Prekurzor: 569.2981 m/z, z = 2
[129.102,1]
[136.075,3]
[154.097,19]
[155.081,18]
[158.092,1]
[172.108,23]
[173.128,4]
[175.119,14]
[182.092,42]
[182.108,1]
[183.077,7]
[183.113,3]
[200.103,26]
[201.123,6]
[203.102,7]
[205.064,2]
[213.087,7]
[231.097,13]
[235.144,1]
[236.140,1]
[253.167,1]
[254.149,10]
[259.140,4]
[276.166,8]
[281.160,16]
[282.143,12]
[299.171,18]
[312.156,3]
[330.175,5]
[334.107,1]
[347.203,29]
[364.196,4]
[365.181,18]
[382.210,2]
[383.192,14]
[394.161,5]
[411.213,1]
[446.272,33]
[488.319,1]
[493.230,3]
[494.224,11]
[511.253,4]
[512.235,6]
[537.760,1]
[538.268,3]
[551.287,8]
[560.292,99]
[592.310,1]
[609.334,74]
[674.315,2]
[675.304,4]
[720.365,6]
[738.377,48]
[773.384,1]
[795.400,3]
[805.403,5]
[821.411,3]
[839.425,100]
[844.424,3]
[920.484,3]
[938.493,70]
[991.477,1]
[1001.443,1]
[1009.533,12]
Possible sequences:
  QAVTEYVATR (confidence 0.99)
PTMs: none; Chemical formula: C49H80N14O17; Monoisotopic mass: 1136.5826 Da; Error: -0.8 ppm; Intensity explained: 87%; Bonds covered: 9 of 9; Protein match: Mitogen-activated protein kinase 15 (MAPK15, Q8TD08); Protein's organism: Homo sapiens; Order not shown by the fragments: none
Peak identities:
imm(Y)	136.075
y1-NH3	158.092
a2	172.108
int. VT-CO	173.128
y1	175.119
b2-H2O	182.092
b2-NH3	183.077
int. VT-H2O	183.113
b2	200.103
int. VT	201.123
int. TE-CO	203.102
int. TE-H2O	213.087
int. TE	231.097
y2-NH3	259.140
y2	276.166
b3-H2O	281.160
b3-NH3	282.143
b3	299.171
y3-NH3	330.175
y3	347.203
b4-H2O	382.210
b4-NH3	383.192
int. TEY	394.161
y7-H2O²⁺	411.213
y4	446.272
int. VTEY	493.230
b5-H2O	511.253
b5-NH3	512.235
precursor-H2O²⁺	560.292
y5-NH3	592.310
y5	609.334
b6-H2O	674.315
b6-NH3	675.304
y6-H2O	720.365
y6	738.377
b7-H2O	773.384
y7-H2O	821.411
y7	839.425
b8-H2O	844.424
y8-H2O	920.484
y8	938.493
y9	1009.533

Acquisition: Organism of origin: Homo sapiens. Fragmentation = HCD.